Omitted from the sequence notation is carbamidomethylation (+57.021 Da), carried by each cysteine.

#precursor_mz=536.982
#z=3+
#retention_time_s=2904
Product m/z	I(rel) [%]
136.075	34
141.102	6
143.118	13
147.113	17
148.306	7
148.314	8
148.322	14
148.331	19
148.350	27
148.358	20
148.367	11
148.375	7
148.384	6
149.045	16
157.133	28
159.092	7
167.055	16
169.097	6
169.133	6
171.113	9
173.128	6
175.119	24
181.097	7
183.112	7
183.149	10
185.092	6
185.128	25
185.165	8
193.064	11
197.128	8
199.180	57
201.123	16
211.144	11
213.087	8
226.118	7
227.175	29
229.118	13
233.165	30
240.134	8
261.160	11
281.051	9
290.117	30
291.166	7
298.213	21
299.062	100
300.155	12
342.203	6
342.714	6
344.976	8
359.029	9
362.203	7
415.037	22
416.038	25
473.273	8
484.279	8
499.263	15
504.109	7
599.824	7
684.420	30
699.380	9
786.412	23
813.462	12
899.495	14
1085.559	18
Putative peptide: ILALLDALSTVHSQK
Probability: 0.99
Runners-up: none close
Formula: C72H125N19O22 | Theoretical neutral mass: 1607.9247 Da | Intensity explained: 24% | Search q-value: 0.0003 | Source protein: Ribosome biogenesis protein BMS1 homolog (BMS1, Q14692) | Species: Homo sapiens | Precursor neutral mass: 1607.924 Da | Residues the ladder does not order: D6-A7, T10-V11, S13-Q14
Marked peaks: 199.180: a2; 227.175: b2; 786.412: y7; 298.213: b3; 1085.559: y10; 147.113: y1; 499.263: y4; 899.495: y8; 300.155: internal LDA; 699.380: y6; 362.203: y3; 599.824: y11++; 342.203: internal LLD

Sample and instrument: Organism: Homo sapiens. Recorded for this sample: strain: HEK293T expressing RUNX1-Clu-Myc; genotype: overexpression of RUNX1-Clu-Myc; treatment: MG132 then Lanatoside C; dose: MG132 5 µM; time: MG132 1 h, then Lanatoside C 6 h. The peptides result from digestion with trypsin. Acquisition: HCD on Orbitrap Fusion Lumos.